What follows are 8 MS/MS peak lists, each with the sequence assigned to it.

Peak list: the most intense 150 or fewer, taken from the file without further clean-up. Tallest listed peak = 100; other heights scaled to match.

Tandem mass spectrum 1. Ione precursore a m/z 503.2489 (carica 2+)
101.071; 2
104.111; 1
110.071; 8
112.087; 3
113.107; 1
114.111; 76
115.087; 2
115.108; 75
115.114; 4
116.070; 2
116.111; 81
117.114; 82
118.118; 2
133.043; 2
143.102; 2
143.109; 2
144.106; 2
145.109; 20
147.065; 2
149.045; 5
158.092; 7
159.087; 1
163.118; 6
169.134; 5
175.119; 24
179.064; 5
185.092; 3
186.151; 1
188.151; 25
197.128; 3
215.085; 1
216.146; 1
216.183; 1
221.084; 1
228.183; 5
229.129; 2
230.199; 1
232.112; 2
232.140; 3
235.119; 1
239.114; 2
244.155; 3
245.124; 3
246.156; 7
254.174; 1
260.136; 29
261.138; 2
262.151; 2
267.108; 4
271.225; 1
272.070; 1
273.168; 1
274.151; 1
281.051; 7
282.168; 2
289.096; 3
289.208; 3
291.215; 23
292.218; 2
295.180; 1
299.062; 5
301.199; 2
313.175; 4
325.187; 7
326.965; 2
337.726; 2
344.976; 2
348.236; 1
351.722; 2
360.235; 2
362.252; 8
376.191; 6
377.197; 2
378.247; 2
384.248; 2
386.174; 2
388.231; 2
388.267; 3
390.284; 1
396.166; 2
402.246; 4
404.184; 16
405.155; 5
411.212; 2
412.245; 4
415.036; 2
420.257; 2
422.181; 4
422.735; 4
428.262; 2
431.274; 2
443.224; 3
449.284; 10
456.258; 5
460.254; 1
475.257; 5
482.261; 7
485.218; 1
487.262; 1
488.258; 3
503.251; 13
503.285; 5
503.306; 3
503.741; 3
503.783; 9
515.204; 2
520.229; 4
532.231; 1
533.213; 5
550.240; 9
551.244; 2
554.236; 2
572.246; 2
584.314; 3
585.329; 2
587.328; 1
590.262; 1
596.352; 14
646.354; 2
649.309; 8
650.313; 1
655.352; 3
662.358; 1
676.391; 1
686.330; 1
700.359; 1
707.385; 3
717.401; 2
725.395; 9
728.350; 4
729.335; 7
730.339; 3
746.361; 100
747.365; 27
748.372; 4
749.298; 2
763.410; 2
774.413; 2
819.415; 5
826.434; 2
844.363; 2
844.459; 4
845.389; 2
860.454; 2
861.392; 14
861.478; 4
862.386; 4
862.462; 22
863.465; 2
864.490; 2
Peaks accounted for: 175.119 is y(1), 262.151 is y(2), 422.181 is y(3), 550.240 is y(4), 649.309 is y(5), 746.361 is y(6), 260.136 is b(1), 456.258 is b(3), 584.314 is b(4), 158.092 is y(1)-NH3, 245.124 is y(2)-NH3, 405.155 is y(3)-NH3, 532.231 is y(4)-H2O, 533.213 is y(4)-NH3, 267.108 is y(4)-NH3^2+, 728.350 is y(6)-H2O, 729.335 is y(6)-NH3, 232.140 is a(1), 428.262 is a(3), 503.251 is p^2+, 325.187 is internal-PVQ, 485.218 is internal-PVQC[Carbamidomethyl], 572.246 is internal-PVQC[Carbamidomethyl]S, 101.071 is imm Q, 112.087 is imm R-NH3, 133.043 is imm C(cam), 145.109 is tag ion, 114.111 is reporter ion, 115.108 is reporter ion, 115.114 is reporter ion, 116.111 is reporter ion, 117.114 is reporter ion, 118.118 is reporter ion isotope, 261.138 is b(1) isotope, 551.244 is y(4) isotope, 650.313 is y(5) isotope, 730.339 is y(6)-NH3 isotope, 747.365 is y(6) isotope, 748.372 is y(6) 2nd isotope
Suggested sequence: [iTRAQ4plex]-DPVQC[Carbamidomethyl]SR, 99%
Monoisotopic mass: 1004.4831 Da
Backbone bonds with an ion: 6 of 6

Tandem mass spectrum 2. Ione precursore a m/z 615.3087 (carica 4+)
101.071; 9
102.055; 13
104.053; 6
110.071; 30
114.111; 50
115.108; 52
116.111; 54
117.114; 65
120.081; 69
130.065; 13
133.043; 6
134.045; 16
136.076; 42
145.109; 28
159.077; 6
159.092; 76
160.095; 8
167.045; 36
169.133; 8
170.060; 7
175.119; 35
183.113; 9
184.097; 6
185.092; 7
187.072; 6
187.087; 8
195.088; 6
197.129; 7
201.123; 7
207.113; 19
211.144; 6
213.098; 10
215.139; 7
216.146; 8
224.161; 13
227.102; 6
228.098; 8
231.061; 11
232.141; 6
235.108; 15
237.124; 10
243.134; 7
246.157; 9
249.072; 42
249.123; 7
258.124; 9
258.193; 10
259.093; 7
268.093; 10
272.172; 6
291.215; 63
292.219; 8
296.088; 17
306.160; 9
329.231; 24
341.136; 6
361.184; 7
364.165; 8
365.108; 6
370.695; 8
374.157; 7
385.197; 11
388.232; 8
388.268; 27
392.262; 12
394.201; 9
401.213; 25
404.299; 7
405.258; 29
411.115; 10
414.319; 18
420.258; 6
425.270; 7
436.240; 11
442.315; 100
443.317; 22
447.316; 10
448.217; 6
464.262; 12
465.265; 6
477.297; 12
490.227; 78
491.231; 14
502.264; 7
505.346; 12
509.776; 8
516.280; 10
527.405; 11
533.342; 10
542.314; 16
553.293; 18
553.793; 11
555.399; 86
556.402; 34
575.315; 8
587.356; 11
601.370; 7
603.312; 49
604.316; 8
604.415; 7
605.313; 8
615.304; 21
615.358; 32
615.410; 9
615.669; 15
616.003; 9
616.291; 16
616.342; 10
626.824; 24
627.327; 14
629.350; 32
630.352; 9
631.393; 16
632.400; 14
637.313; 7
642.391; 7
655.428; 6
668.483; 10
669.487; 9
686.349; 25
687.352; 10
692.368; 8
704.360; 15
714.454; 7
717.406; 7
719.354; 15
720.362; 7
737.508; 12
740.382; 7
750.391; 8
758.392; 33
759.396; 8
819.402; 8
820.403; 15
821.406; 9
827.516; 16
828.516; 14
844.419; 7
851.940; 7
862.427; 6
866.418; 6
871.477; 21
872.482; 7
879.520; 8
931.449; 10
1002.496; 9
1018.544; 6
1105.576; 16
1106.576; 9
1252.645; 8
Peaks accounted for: 291.215 is y(1), 405.258 is y(2), 542.314 is y(3), 629.350 is y(4), 758.392 is y(5), 871.477 is y(6), 436.240 is y(6)^2+, 1018.544 is y(7), 509.776 is y(7)^2+, 1105.576 is y(8), 553.293 is y(8)^2+, 1252.645 is y(9), 626.824 is y(9)^2+, 232.141 is b(1), 361.184 is b(2), 490.227 is b(3), 603.312 is b(4), 704.360 is b(5), 862.427 is b(7), 388.232 is y(2)-NH3, 740.382 is y(5)-H2O, 370.695 is y(5)-H2O^2+, 686.349 is b(5)-H2O, 844.419 is b(7)-H2O, 931.449 is b(8)-H2O, 1002.496 is b(9)-H2O, 575.315 is a(4), 102.055 is imm E, 110.071 is imm H, 120.081 is imm F, 159.092 is imm W, 145.109 is tag ion, 114.111 is reporter ion, 115.108 is reporter ion, 116.111 is reporter ion, 117.114 is reporter ion, 160.095 is imm W isotope, 292.219 is y(1) isotope, 491.231 is b(3) isotope, 553.793 is y(8)^2+ isotope, 604.316 is b(4) isotope, 627.327 is y(9)^2+ isotope, 630.352 is y(4) isotope, 687.352 is b(5)-H2O isotope, 759.396 is y(5) isotope, 872.482 is y(6) isotope, 1106.576 is y(8) isotope
Suggested sequence: [iTRAQ4plex]-SEEITTGSAWFSFLESHNK[iTRAQ4plex], 99%
Monoisotopic mass: 2457.2056 Da
Backbone bonds with an ion: 15 of 18

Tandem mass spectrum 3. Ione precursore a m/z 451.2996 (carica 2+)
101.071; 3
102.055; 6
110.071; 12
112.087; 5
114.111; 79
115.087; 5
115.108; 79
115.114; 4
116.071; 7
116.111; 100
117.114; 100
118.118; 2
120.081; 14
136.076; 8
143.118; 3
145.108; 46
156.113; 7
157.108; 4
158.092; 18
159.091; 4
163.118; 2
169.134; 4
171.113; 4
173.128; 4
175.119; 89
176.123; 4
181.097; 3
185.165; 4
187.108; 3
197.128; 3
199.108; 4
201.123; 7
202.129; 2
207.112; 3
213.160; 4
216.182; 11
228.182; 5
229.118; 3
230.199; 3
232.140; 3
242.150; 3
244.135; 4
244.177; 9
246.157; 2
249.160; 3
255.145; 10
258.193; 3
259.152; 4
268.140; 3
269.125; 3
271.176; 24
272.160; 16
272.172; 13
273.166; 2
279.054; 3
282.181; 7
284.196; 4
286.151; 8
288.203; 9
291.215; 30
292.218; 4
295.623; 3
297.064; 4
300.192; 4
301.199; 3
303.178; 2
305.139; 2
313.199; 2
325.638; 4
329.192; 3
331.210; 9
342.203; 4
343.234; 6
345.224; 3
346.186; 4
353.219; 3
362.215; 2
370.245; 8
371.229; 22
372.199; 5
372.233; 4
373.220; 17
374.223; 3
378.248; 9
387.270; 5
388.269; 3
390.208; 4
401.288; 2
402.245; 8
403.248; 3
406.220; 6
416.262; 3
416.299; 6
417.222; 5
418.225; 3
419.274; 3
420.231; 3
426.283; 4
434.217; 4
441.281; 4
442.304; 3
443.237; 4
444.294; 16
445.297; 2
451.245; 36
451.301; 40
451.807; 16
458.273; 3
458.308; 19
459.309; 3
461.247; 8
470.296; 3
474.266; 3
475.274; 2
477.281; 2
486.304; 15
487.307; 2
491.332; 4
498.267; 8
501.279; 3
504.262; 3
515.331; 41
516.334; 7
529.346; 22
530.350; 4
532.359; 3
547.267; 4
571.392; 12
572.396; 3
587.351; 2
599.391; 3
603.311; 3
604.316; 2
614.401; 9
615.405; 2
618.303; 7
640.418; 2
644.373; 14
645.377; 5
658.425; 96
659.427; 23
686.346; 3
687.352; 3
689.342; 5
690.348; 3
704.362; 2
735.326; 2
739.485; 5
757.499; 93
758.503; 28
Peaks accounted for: 175.119 is y(1), 288.203 is y(2), 387.270 is y(3), 458.308 is y(4), 571.392 is y(5), 658.425 is y(6), 244.177 is b(1), 331.210 is b(2), 444.294 is b(3), 515.331 is b(4), 614.401 is b(5), 157.108 is y(1)-H2O, 158.092 is y(1)-NH3, 271.176 is y(2)-NH3, 370.245 is y(3)-NH3, 441.281 is y(4)-NH3, 640.418 is y(6)-H2O, 313.199 is b(2)-H2O, 426.283 is b(3)-H2O, 216.182 is a(1), 416.299 is a(3), 451.301 is p^2+, 272.160 is internal-SIA, 284.196 is internal-IAV, 371.229 is internal-SIAV, 112.087 is imm R-NH3, 145.108 is tag ion, 114.111 is reporter ion, 115.108 is reporter ion, 115.114 is reporter ion, 116.111 is reporter ion, 117.114 is reporter ion, 118.118 is reporter ion isotope, 176.123 is y(1) isotope, 273.166 is internal-SIA isotope, 372.233 is internal-SIAV isotope, 445.297 is b(3) isotope, 451.807 is p^2+ isotope, 459.309 is y(4) isotope, 516.334 is b(4) isotope, 572.396 is y(5) isotope, 615.405 is b(5) isotope, 659.427 is y(6) isotope
Suggested sequence: [iTRAQ4plex]-VSIAVLR, 99%
Monoisotopic mass: 900.5878 Da
Backbone bonds with an ion: 6 of 6

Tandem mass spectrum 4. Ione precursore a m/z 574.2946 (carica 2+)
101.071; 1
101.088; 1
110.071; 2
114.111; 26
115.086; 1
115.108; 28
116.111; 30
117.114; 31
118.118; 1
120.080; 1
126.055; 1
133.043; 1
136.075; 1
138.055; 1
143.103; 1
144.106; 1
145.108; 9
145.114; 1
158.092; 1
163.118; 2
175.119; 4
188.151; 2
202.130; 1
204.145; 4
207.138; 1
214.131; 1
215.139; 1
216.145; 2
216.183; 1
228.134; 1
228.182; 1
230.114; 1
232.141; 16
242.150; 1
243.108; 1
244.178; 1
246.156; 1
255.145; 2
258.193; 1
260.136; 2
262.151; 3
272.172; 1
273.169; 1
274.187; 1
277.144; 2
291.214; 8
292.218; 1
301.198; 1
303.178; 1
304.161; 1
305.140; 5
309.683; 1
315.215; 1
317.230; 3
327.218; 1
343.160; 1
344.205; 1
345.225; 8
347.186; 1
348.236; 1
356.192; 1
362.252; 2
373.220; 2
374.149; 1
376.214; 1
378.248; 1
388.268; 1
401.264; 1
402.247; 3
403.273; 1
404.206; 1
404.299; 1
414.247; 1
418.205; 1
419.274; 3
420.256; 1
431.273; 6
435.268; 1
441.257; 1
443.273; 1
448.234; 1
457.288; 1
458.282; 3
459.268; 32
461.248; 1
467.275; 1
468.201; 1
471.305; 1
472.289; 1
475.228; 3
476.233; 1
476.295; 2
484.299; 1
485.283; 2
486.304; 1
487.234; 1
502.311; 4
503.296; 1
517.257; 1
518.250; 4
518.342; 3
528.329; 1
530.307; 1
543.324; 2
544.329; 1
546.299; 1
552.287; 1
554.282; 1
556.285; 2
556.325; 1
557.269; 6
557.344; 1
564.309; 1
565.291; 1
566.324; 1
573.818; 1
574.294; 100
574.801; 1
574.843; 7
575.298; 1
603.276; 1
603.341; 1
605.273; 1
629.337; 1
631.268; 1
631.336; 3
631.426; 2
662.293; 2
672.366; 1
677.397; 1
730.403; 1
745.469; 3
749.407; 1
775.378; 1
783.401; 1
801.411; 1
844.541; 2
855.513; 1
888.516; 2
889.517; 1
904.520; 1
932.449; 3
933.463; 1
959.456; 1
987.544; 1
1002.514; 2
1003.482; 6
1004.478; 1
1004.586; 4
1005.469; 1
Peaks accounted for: 175.119 is y(1), 272.172 is y(2), 373.220 is y(3), 486.304 is y(4), 543.324 is y(5), 672.366 is y(6), 801.411 is y(7), 932.449 is y(8), 216.145 is b(1), 347.186 is b(2), 605.273 is b(4), 662.293 is b(5), 775.378 is b(6), 158.092 is y(1)-NH3, 255.145 is y(2)-NH3, 356.192 is y(3)-NH3, 783.401 is y(7)-H2O, 188.151 is a(1), 448.234 is a(3), 565.291 is p-H2O^2+, 145.108 is tag ion, 114.111 is reporter ion, 115.108 is reporter ion, 116.111 is reporter ion, 117.114 is reporter ion, 118.118 is reporter ion isotope, 544.329 is y(5) isotope
Suggested sequence: [iTRAQ4plex]-AMEEGLTPR, 90%
Monoisotopic mass: 1146.5825 Da
Backbone bonds with an ion: 8 of 8

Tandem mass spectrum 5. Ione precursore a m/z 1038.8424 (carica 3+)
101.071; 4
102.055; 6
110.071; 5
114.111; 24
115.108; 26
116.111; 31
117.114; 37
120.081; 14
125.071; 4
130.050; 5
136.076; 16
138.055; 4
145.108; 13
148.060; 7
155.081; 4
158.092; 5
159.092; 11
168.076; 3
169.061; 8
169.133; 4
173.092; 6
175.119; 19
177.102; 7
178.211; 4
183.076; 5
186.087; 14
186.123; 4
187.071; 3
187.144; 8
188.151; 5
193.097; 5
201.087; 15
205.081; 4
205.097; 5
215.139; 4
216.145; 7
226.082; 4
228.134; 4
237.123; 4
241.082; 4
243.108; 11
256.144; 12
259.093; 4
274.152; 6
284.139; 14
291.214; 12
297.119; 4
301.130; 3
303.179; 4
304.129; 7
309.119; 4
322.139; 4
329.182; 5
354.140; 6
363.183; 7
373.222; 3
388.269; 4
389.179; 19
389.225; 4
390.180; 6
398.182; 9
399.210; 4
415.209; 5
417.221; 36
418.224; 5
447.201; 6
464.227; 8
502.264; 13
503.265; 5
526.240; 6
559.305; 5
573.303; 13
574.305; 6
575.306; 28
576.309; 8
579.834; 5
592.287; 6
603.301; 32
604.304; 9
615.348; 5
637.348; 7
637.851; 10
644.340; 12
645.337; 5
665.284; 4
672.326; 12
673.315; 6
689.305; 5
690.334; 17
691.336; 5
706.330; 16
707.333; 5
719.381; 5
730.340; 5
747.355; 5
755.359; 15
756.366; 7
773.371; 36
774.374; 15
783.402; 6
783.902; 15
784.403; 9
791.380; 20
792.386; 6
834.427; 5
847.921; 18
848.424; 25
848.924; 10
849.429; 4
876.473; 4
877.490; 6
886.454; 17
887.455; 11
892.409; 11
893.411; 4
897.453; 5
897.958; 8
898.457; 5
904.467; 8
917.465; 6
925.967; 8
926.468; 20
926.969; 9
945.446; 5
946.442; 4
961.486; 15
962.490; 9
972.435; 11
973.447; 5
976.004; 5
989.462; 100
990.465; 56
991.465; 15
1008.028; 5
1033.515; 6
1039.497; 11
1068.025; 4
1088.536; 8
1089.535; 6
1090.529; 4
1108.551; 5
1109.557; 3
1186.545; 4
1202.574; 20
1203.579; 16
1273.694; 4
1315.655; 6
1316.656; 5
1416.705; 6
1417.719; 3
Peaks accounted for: 175.119 is y(1), 363.183 is y(3), 464.227 is y(4), 592.287 is y(5), 706.330 is y(6), 892.409 is y(7), 989.462 is y(8), 1088.536 is y(9), 1202.574 is y(10), 1315.655 is y(11), 1416.705 is y(12), 216.145 is b(1), 303.179 is b(2), 417.221 is b(3), 603.301 is b(4), 690.334 is b(5), 791.380 is b(6), 904.467 is b(7), 961.486 is b(8), 1108.551 is b(9), 158.092 is y(1)-NH3, 447.201 is y(4)-NH3, 689.305 is y(6)-NH3, 972.435 is y(8)-NH3, 399.210 is b(3)-H2O, 672.326 is b(5)-H2O, 773.371 is b(6)-H2O, 886.454 is b(7)-H2O, 188.151 is a(1), 389.225 is a(3), 575.306 is a(4), 876.473 is a(7), 177.102 is internal-GF-CO, 186.087 is internal-GQ, 187.144 is internal-TI-CO, 205.097 is internal-GF, 215.139 is internal-TI, 228.134 is internal-IN, 243.108 is internal-NQ, 256.144 is internal-PW-CO, 284.139 is internal-PW, 301.130 is internal-NW, 304.129 is internal-GYT-H2O, 322.139 is internal-GYT, 329.182 is internal-TIN, 390.180 is internal-GFGQ, 398.182 is internal-PWN, 526.240 is internal-PWNQ, 101.071 is imm Q, 120.081 is imm F, 136.076 is imm Y, 159.092 is imm W, 145.108 is tag ion, 114.111 is reporter ion, 115.108 is reporter ion, 116.111 is reporter ion, 117.114 is reporter ion, 418.224 is b(3) isotope, 576.309 is a(4) isotope, 604.304 is b(4) isotope, 691.336 is b(5) isotope, 707.333 is y(6) isotope, 774.374 is b(6)-H2O isotope, 792.386 is b(6) isotope, 887.455 is b(7)-H2O isotope, 893.411 is y(7) isotope, 962.490 is b(8) isotope, 973.447 is y(8)-NH3 isotope, 990.465 is y(8) isotope, 991.465 is y(8) 2nd isotope, 1089.535 is y(9) isotope, 1090.529 is y(9) 2nd isotope, 1109.557 is b(9) isotope, 1203.579 is y(10) isotope, 1316.656 is y(11) isotope, 1417.719 is y(12) isotope
Suggested sequence: [iTRAQ4plex]-ASNWSTIGFGQGQGYTINVPWNQTGMR, 90%
Monoisotopic mass: 3113.4899 Da
Backbone bonds with an ion: 20 of 26

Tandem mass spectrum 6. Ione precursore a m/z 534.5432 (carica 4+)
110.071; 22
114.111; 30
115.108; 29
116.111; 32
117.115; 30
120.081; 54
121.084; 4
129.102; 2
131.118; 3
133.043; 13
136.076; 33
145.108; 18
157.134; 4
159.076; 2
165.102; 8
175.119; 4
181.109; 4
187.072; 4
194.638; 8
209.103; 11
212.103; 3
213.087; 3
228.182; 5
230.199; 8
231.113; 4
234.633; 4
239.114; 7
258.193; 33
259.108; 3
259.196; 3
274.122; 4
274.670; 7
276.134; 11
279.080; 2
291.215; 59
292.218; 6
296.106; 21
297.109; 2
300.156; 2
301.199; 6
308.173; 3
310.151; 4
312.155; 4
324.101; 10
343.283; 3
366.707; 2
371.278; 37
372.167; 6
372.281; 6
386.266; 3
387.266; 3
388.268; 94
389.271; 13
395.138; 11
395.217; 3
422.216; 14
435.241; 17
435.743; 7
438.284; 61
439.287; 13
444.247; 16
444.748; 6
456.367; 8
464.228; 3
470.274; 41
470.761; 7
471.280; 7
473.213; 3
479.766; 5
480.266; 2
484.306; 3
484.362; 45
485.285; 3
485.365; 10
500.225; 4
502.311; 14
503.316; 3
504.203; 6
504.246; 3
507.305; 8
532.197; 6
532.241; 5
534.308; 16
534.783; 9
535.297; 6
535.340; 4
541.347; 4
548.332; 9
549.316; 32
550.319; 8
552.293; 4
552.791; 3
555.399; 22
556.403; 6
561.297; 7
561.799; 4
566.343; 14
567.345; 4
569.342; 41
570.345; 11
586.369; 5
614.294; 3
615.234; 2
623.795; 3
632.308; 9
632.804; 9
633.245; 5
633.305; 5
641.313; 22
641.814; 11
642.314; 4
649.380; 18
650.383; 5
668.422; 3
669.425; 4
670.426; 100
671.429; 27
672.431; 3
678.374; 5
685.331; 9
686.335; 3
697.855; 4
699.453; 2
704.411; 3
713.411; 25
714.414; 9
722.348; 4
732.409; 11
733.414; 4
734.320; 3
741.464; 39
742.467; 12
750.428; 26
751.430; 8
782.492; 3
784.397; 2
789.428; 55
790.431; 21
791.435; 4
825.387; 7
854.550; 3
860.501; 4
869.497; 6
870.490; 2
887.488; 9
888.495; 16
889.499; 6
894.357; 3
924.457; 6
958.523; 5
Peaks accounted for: 291.215 is y(1), 388.268 is y(2), 194.638 is y(2)^2+, 502.311 is y(3), 649.380 is y(4), 750.428 is y(5), 887.488 is y(6), 444.247 is y(6)^2+, 958.523 is y(7), 479.766 is y(7)^2+, 561.297 is y(8)^2+, 641.313 is y(9)^2+, 697.855 is y(10)^2+, 258.193 is b(1), 371.278 is b(2), 484.362 is b(3), 555.399 is b(4), 670.426 is b(5), 741.464 is b(6), 854.550 is b(7), 485.285 is y(3)-NH3, 435.241 is y(6)-H2O^2+, 470.761 is y(7)-H2O^2+, 552.293 is y(8)-H2O^2+, 632.308 is y(9)-H2O^2+, 230.199 is a(1), 343.283 is a(2), 456.367 is a(3), 159.076 is internal-AD-CO, 181.109 is internal-AH-CO, 187.072 is internal-AD, 209.103 is internal-AH, 212.103 is internal-NP, 239.114 is internal-HT, 274.122 is internal-LC[Carbamidomethyl], 296.106 is internal-C[Carbamidomethyl]Y-CO, 300.156 is internal-LAD, 310.151 is internal-AHT, 324.101 is internal-C[Carbamidomethyl]Y, 372.167 is internal-YAH, 395.138 is internal-C[Carbamidomethyl]YA, 473.213 is internal-YAHT, 500.225 is internal-HTFN, 532.197 is internal-C[Carbamidomethyl]YAH, 110.071 is imm H, 120.081 is imm F, 133.043 is imm C(cam), 136.076 is imm Y, 145.108 is tag ion, 114.111 is reporter ion, 115.108 is reporter ion, 116.111 is reporter ion, 117.115 is reporter ion, 121.084 is imm F isotope, 259.196 is b(1) isotope, 292.218 is y(1) isotope, 297.109 is internal-C[Carbamidomethyl]Y-CO isotope, 372.281 is b(2) isotope, 389.271 is y(2) isotope, 435.743 is y(6)-H2O^2+ isotope, 444.748 is y(6)^2+ isotope, 480.266 is y(7)^2+ isotope, 485.365 is b(3) isotope, 503.316 is y(3) isotope, 552.791 is y(8)-H2O^2+ isotope, 556.403 is b(4) isotope, 561.799 is y(8)^2+ isotope, 632.804 is y(9)-H2O^2+ isotope, 633.305 is y(9)-H2O^2+ 2nd isotope, 641.814 is y(9)^2+ isotope, 642.314 is y(9)^2+ 2nd isotope, 650.383 is y(4) isotope, 671.429 is b(5) isotope, 672.431 is b(5) 2nd isotope, 742.467 is b(6) isotope, 751.430 is y(5) isotope
Suggested sequence: [iTRAQ4plex]-LILADALC[Carbamidomethyl]YAHTFNPK[iTRAQ4plex], 99%
Monoisotopic mass: 2134.1489 Da
Backbone bonds with an ion: 15 of 15

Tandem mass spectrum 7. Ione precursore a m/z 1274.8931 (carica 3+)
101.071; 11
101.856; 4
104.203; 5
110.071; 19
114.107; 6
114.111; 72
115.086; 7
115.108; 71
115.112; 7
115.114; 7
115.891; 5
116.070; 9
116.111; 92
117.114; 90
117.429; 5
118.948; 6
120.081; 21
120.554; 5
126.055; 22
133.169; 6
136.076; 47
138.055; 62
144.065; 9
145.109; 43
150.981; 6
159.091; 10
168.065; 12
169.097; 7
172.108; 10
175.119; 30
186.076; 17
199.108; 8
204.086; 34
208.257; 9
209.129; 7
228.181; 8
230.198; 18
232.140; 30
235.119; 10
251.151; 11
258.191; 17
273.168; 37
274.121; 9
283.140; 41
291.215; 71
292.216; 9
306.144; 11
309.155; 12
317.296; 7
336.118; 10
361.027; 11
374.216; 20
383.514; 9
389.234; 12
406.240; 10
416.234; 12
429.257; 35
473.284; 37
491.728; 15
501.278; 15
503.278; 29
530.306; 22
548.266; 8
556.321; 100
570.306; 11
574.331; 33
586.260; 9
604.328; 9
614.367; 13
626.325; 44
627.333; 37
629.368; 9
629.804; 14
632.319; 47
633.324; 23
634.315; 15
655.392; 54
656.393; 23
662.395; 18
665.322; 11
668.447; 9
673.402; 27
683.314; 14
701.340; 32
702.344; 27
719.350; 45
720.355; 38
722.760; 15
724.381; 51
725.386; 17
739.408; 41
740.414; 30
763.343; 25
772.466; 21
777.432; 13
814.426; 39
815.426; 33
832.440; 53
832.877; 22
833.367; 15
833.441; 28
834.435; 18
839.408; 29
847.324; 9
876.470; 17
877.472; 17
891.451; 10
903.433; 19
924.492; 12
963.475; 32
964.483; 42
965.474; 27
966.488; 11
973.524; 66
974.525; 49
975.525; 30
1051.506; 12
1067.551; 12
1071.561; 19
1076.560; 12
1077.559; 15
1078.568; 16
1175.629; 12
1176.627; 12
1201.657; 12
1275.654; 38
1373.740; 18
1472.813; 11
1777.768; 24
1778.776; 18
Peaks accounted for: 175.119 is y(1), 232.140 is y(2), 763.343 is y(7), 416.234 is b(2), 491.728 is b(7)^2+, 548.266 is b(8)^2+, 629.804 is b(9)^2+, 665.322 is b(10)^2+, 832.877 is b(13)^2+, 120.081 is imm F, 136.076 is imm Y, 145.109 is tag ion, 114.107 is reporter ion, 114.111 is reporter ion, 115.108 is reporter ion, 115.112 is reporter ion, 115.114 is reporter ion, 116.111 is reporter ion, 117.114 is reporter ion
Suggested sequence: [iTRAQ4plex]-RDFTGTC[Carbamidomethyl]IYAYGDYVFYIC[Carbamidomethyl]NEGSYPMSTDGR, 90%
Monoisotopic mass: 3821.6558 Da
Backbone bonds with an ion: 9 of 30

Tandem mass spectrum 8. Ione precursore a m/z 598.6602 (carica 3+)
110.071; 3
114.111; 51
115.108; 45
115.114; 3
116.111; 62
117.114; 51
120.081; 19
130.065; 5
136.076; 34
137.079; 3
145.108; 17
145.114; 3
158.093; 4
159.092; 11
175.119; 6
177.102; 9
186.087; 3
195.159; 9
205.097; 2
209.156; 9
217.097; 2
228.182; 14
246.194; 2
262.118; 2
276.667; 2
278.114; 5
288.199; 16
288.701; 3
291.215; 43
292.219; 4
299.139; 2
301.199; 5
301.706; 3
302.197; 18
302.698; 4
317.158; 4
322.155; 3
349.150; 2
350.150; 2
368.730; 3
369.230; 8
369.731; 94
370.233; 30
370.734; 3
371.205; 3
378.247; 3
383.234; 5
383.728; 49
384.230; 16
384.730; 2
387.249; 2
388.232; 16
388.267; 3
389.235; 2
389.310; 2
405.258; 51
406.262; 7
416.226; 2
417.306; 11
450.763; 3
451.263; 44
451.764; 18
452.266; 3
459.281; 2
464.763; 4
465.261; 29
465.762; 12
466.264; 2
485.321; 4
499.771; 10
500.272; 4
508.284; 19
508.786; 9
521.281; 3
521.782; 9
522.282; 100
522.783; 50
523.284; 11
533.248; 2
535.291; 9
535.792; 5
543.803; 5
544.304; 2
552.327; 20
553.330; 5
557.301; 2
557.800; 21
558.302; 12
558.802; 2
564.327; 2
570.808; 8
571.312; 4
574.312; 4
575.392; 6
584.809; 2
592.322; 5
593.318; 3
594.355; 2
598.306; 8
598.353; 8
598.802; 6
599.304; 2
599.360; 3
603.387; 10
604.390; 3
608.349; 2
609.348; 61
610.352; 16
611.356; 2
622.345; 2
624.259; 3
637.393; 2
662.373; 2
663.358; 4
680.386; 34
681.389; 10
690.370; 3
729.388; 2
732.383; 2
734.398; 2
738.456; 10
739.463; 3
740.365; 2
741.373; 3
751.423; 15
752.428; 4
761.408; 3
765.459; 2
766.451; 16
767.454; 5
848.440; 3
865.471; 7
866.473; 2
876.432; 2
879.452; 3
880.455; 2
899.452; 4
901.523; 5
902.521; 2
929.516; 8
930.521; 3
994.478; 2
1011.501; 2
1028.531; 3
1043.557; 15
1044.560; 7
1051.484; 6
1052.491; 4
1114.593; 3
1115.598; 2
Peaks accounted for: 291.215 is y(1), 405.258 is y(2), 552.327 is y(3), 276.667 is y(3)^2+, 609.348 is y(4), 680.386 is y(5), 751.423 is y(6), 865.471 is y(7), 1028.531 is y(8), 417.306 is b(1), 209.156 is b(1)^2+, 603.387 is b(2), 302.197 is b(2)^2+, 766.451 is b(3), 383.728 is b(3)^2+, 929.516 is b(4), 465.261 is b(4)^2+, 1043.557 is b(5), 522.282 is b(5)^2+, 1114.593 is b(6), 557.800 is b(6)^2+, 593.318 is b(7)^2+, 387.249 is y(2)-H2O, 388.232 is y(2)-NH3, 592.322 is y(4)-NH3, 663.358 is y(5)-NH3, 734.398 is y(6)-NH3, 848.440 is y(7)-NH3, 1011.501 is y(8)-NH3, 584.809 is b(7)-NH3^2+, 389.310 is a(1), 575.392 is a(2), 738.456 is a(3), 901.523 is a(4), 158.093 is internal-NA-CO, 177.102 is internal-GF-CO, 186.087 is internal-NA, 205.097 is internal-GF, 262.118 is internal-FN, 278.114 is internal-YN, 322.155 is internal-WY-CO, 349.150 is internal-YNA, 350.150 is internal-WY, 120.081 is imm F, 136.076 is imm Y, 159.092 is imm W, 145.108 is tag ion, 114.111 is reporter ion, 115.108 is reporter ion, 115.114 is reporter ion, 116.111 is reporter ion, 117.114 is reporter ion, 137.079 is imm Y isotope, 292.219 is y(1) isotope, 302.698 is b(2)^2+ isotope, 384.230 is b(3)^2+ isotope, 384.730 is b(3)^2+ 2nd isotope, 389.235 is y(2)-NH3 isotope, 406.262 is y(2) isotope, 465.762 is b(4)^2+ isotope, 466.264 is b(4)^2+ 2nd isotope, 522.783 is b(5)^2+ isotope, 523.284 is b(5)^2+ 2nd isotope, 553.330 is y(3) isotope, 558.302 is b(6)^2+ isotope, 558.802 is b(6)^2+ 2nd isotope, 604.390 is b(2) isotope, 610.352 is y(4) isotope, 611.356 is y(4) 2nd isotope, 681.389 is y(5) isotope, 739.463 is a(3) isotope, 752.428 is y(6) isotope, 767.454 is b(3) isotope, 866.473 is y(7) isotope, 902.521 is a(4) isotope, 930.521 is b(4) isotope, 1044.560 is b(5) isotope, 1115.598 is b(6) isotope
Suggested sequence: [iTRAQ4plex]-K[iTRAQ4plex]WYYNAAGFNK[iTRAQ4plex], 99%
Monoisotopic mass: 1792.9626 Da
Backbone bonds with an ion: 10 of 10

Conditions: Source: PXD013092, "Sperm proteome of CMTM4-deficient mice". The analysed material came from Mus musculus. Sample conditions: material: sperm; itraq mix: Cmtm4 knockout and wild type. The protein sample was treated with trypsin for digestion. These spectra were measured on Q Exactive.